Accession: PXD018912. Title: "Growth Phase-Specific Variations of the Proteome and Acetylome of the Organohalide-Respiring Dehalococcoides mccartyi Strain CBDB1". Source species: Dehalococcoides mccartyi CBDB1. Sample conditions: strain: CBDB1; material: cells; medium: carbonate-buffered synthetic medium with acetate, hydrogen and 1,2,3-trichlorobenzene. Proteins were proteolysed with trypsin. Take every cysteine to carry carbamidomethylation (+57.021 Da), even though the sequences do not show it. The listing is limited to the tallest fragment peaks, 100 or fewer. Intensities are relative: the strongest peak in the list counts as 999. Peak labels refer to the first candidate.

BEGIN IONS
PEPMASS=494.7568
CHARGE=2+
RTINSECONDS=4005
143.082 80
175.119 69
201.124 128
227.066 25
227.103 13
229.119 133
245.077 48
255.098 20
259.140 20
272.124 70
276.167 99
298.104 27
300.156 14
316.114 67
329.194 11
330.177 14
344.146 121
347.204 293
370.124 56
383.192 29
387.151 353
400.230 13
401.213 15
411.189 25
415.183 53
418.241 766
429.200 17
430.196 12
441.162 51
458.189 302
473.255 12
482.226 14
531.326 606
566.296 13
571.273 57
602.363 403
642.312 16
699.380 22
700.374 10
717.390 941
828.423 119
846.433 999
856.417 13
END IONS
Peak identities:
y1: 175.119
y2: 276.167
y3: 347.204
y4: 418.241
y5: 531.326
y6: 602.363
y7: 717.390
y8: 846.433
b1: 143.082
b2: 272.124
b3: 387.151
b4: 458.189
b5: 571.273
b6: 642.312
y2-NH3: 259.140
y3-H2O: 329.194
y3-NH3: 330.177
y4-H2O: 400.230
y4-NH3: 401.213
y7-H2O: 699.380
y8-H2O: 828.423
a4: 430.196
internal-ED-H2O: 227.066
internal-ED: 245.077
internal-EDA-H2O: 298.104
internal-DAL: 300.156
internal-EDA: 316.114
internal-EDAL: 429.200
Peptide: (+43.01)-VEDALAATR - 85%
Elemental formula: C40H69N13O16
Monoisotopic mass: 987.4985 Da
Share of listed intensity explained: 89%
Protein match: Chaperonin GroEL (groEL, Q3ZYW8)
Protein positions: 394-402
Order not fixed by the main ion series: none